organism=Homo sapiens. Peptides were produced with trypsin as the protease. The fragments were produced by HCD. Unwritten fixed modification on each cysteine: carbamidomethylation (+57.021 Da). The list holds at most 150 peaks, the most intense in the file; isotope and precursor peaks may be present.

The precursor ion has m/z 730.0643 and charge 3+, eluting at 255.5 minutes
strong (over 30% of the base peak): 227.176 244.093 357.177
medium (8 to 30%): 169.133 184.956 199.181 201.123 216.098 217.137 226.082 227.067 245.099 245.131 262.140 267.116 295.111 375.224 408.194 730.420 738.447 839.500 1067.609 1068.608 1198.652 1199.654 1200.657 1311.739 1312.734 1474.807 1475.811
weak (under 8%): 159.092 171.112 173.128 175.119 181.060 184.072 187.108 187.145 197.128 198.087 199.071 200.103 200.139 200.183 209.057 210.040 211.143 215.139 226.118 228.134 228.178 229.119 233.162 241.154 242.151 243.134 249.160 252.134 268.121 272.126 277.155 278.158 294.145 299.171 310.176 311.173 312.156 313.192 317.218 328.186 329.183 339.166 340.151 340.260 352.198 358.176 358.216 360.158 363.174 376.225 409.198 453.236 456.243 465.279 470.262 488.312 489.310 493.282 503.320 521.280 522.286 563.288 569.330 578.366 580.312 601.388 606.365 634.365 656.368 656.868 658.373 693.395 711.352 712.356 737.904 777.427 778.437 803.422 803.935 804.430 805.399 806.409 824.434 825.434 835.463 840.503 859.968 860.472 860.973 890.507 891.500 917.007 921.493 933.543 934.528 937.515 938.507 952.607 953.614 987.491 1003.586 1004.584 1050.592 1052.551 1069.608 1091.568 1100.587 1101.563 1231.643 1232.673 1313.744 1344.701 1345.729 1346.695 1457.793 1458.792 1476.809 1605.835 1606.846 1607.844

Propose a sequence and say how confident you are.
DQLLLMYLMDLTHLILDK
Conf.: 0.99

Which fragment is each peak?
244.093 b2
357.177 b3
227.176 internal LL
1198.652 y10
1067.609 y9
199.181 internal LL-CO
1199.654 y10 M+1
408.194 internal LMY
227.067 b2-NH3
262.140 y2
375.224 y3
267.116 internal MY-CO
245.131 internal LM
1311.739 y11
1474.807 y12
1068.608 y9 M+1
738.447 y6
217.137 internal LM-CO
1312.734 y11 M+1
295.111 internal MY
839.500 y7
226.082 b2-H2O
216.098 a2
201.123 internal DL-CO
1200.657 y10 M+2
1475.811 y12 M+1
245.099 b2 M+1
249.160 internal YL-CO
340.260 internal LLL
470.262 b4
488.312 y4
340.151 b3-NH3
358.216 internal LLM
521.280 internal LLMY
277.155 internal YL
803.422 y13²⁺
1605.835 y13
1313.744 y11 M+2
358.176 b3 M+1
601.388 y5
360.158 internal LMD
656.368 y11²⁺
1050.592 y9-NH3
409.198 internal LMY M+1
1476.809 y12 M+2
228.178 internal LL M+1
1606.846 y13 M+1
859.968 y14²⁺
215.139 internal LT
329.183 a3
229.119 internal DL
453.236 b4-NH3
197.128 internal LT-H2O
242.151 internal QL
1069.608 y9 M+2
840.503 y7 M+1
339.166 b3-H2O
737.904 y12²⁺
1607.844 y13 M+2
278.158 internal YL M+1
465.279 internal LTHL
860.472 y14²⁺ M+1
860.973 y14²⁺ M+2
268.121 internal MY-CO M+1
656.868 y11²⁺ M+1
376.225 y3 M+1
200.183 internal LL-CO M+1
522.286 internal LLMY M+1
187.145 internal LT-CO
352.198 internal LTH

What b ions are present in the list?
b2, b3 and b4.

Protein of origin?
Neuroguidin (NGDN, Q8NEJ9), residues 57 to 74.

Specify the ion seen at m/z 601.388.
The ion y5 gives the peak at m/z 601.388; it corresponds to the last 5 residues (LILDK), charge 1+.